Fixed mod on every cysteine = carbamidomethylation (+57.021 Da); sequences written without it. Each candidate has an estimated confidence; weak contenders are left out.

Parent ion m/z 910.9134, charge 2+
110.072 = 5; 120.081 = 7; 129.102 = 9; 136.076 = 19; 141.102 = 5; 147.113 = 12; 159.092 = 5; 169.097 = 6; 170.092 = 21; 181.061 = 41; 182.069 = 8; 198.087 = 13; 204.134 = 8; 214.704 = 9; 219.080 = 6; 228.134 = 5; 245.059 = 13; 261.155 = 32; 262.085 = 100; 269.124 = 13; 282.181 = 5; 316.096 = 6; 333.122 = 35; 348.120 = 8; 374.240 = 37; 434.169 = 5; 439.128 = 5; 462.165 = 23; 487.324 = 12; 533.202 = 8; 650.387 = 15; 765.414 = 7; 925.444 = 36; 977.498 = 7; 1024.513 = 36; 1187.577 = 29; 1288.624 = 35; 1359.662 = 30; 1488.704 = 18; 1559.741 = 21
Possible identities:
1. NM(ox)AEATYVCDYILGGK	high
PTMs: oxidation on M2 | Chemical formula: C78H121N19O27S2 | Matched intensity: 83% | Order not shown by the fragments: N1-M2
Explained peaks: y1-H2O+ (129.102); imm(Y) (136.076); y1+ (147.113); b2-CH4SO+ (198.087); y2+ (204.134); int M(ox)A (219.080); int LGG (228.134); b2-NH3+ (245.059); y3+ (261.155); b2+ (262.085); b3-CH4SO+ (269.124); b3-NH3+ (316.096); b3+ (333.122); int M(ox)AE (348.120); y4+ (374.240); a4+ (434.169); int CDY (439.128); b4+ (462.165); y5+ (487.324); b5+ (533.202); y6+ (650.387); y7+ (765.414); y8+ (925.444); y9+ (1024.513); y10+ (1187.577); y11+ (1288.624); y12+ (1359.662); y13+ (1488.704); y14+ (1559.741)

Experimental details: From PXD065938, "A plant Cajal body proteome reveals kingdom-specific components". The origin of the sample is Nicotiana benthamiana. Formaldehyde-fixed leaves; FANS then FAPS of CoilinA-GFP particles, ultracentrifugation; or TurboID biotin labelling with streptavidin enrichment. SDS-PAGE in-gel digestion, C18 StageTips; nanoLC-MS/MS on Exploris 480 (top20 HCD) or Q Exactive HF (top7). The sample: material: leaf; extract: streptavidin-enriched biotinylated proteins; treatment: biotin labelling; method: Q Exactive HF, top7; pooled peak list. The digesting enzyme was trypsin. Fragment peaks have been charge-reduced to 1+ wherever their charge could be determined.